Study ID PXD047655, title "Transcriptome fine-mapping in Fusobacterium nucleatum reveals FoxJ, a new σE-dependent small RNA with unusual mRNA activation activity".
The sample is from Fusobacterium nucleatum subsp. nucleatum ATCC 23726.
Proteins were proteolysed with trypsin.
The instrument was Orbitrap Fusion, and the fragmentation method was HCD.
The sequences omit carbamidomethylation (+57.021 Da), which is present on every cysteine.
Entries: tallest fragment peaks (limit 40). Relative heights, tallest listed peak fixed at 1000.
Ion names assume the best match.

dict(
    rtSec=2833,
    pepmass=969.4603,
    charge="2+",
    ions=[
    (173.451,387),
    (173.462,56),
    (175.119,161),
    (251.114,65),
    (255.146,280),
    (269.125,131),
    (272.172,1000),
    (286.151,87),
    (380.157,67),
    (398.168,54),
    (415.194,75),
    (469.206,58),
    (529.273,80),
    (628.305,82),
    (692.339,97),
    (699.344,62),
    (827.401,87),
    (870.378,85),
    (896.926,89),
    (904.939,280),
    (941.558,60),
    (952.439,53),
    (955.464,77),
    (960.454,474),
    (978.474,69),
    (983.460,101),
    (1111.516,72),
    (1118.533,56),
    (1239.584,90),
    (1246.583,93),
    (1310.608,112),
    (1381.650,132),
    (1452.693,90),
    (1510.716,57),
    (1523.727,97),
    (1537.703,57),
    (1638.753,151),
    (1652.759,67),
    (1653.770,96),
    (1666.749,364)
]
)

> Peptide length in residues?
Its length is 16 residues.

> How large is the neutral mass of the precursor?
1936.906 Da, i.e. (m/z − 1.00728) × 2.

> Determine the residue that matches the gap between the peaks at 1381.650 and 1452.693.
The peaks are 71.043 apart, matching alanine (A) with residue mass 71.037.

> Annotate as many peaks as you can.
175.119: y1; 272.172: y2; 529.273: y4; 692.339: y5; 983.460: y7; 1111.516: y8; 1239.584: y9; 1310.608: y10; 1381.650: y11; 1452.693: y12; 1523.727: y13; 1652.759: y14; 904.939: y15^2+; 286.151: b2; 415.194: b3; 628.305: b6; 699.344: b7; 827.401: b8; 955.464: b9; 1118.533: b10; 1246.583: b11; 1537.703: b13; 1666.749: b14; 255.146: y2-NH3; 269.125: b2-NH3; 398.168: b3-NH3; 469.206: b4-NH3; 1638.753: a14; 960.454: parent-H2O^2+; 1653.770: y14 13C

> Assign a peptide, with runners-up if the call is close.
- EREAAAAQQYQYQEPR | almost certain, 99%